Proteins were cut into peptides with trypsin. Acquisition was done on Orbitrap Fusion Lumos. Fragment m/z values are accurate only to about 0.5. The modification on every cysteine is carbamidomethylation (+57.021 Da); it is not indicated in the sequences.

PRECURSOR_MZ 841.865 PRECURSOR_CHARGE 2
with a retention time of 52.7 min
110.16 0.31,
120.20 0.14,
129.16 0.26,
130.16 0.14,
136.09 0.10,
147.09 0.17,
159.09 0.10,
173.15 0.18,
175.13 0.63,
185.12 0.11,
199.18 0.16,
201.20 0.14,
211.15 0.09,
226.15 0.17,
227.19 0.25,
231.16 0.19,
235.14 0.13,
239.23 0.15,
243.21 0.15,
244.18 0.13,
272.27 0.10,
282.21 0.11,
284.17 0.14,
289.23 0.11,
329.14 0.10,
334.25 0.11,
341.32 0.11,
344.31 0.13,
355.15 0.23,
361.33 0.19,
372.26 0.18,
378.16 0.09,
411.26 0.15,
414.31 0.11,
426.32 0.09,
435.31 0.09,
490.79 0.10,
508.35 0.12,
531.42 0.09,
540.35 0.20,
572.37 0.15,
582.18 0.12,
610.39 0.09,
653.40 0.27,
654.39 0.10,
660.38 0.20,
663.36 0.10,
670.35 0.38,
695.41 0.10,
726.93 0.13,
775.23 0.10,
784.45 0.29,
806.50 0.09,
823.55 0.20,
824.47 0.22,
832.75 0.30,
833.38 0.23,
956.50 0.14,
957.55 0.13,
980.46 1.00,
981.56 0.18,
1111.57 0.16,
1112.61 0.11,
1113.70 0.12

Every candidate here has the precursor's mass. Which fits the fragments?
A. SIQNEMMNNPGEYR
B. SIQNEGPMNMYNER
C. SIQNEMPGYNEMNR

(C)
A count of matched b and y ions gives 7 for A, 6 for B and 9 for C.

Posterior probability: 99%
Fragment ions:
y1 +R: 175.13
y2 +N: 289.23
y5 +NEM: 663.36
y8 +PGY: 980.46
y8++: 490.79
y9 +M: 1111.57
b2 +SI: 201.20
b3 +Q: 329.14
b5 +NE: 572.37
b4-NH3: 426.32
a2: 173.15
p-H2O++: 832.75
immonium Y: 136.09
y8 isotope: 981.56
y9 isotope: 1112.61